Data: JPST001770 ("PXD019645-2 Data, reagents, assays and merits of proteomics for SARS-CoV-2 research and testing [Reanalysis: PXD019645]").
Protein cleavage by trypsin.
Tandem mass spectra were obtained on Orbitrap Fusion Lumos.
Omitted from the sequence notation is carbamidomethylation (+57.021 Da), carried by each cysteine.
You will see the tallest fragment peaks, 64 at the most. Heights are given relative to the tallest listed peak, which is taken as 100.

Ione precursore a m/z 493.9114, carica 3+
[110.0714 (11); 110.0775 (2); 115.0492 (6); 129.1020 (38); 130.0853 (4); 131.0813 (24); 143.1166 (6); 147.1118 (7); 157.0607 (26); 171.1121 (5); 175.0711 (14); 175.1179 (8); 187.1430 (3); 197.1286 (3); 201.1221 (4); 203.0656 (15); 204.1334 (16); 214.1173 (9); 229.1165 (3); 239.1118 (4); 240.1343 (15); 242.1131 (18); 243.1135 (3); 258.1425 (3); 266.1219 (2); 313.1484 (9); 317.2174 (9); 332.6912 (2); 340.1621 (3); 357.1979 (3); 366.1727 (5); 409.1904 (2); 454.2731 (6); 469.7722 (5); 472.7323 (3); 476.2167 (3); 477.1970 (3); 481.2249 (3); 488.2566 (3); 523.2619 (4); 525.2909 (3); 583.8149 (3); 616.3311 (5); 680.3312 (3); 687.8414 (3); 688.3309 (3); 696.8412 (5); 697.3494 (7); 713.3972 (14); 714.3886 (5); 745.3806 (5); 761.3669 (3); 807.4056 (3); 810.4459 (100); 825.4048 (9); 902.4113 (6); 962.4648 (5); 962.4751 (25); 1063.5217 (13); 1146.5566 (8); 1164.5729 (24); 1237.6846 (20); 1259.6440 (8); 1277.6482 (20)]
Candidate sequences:
- SDLTTHQQDHLGK [high]
Molecular formula: C61H98N20O23; Mass error: +0.7 ppm; Intensity explained: 43%
Annotation: 147.1118 (y1), 204.1334 (y2), 317.2174 (y3), 454.2731 (y4), 697.3494 (y6), 825.4048 (y7), 962.4751 (y8), 1063.5217 (y9), 1164.5729 (y10), 1277.6482 (y11), 696.8412 (y12²⁺), 203.0656 (b2), 129.1020 (y1-H2O), 130.0853 (y1-NH3), 680.3312 (y6-NH3), 807.4056 (y7-H2O), 472.7323 (y8-H2O²⁺), 523.2619 (y9-H2O²⁺), 1146.5566 (y10-H2O), 1259.6440 (y11-H2O), 687.8414 (y12-H2O²⁺), 688.3309 (y12-NH3²⁺), 175.0711 (a2), 340.1621 (int TTH), 366.1727 (int DHL), 110.0714 (imm H)